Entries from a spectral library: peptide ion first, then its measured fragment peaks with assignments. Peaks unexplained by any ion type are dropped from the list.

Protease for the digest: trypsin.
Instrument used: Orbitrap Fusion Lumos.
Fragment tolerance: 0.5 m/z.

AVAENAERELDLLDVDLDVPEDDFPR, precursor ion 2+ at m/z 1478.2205
457.56 3 a5
534.65 32 y4
535.56 4 y4 M+1
649.61 9 y5
650.76 2 y5 M+1
841.63 5 b8
858.63 7 y7-NH3
859.78 2 y7-NH3 M+1
875.63 25 y7
876.57 4 y7 M+1
957.73 3 y8-NH3
974.75 64 y8
1055.88 2 a10
1072.74 2 y9-NH3
1083.79 5 b10
1089.77 7 y9
1181.81 4 b11-NH3
1198.88 86 b11
1202.85 63 y10
1311.91 5 b12
1317.83 8 y11
1318.78 1 y11 M+1
1397.04 3 a13
1416.95 61 y12
1425.01 8 b13
1443.07 5 y25 2+
1514.88 3 y13-NH3
1522.89 3 b14-NH3
1531.84 10 y13
1539.94 89 b14
1638.99 6 b15
1644.92 6 y14
1737.00 3 b16-NH3
1754.00 74 b16
1757.97 59 y15
1854.99 3 y16-H2O
1867.04 5 b17
1872.98 6 y16
1965.09 4 b18-NH3
1982.09 100 b18
Confidence: 99%

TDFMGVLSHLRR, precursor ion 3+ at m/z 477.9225
175.28 3 y1
189.24 4 a2
217.24 8 b2
364.22 5 b3
391.49 4 y6 2+
441.00 4 y7 2+
460.56 5 y8-H2O 2+
469.40 48 y8 2+
472.22 3 precursor-H2O 3+
535.07 46 y9 2+
608.62 100 y10 2+
651.40 2 b6
657.10 4 y11-H2O 2+
666.10 32 y11 2+
764.48 3 b7
781.50 2 y6
937.61 2 y8
Confidence: 99%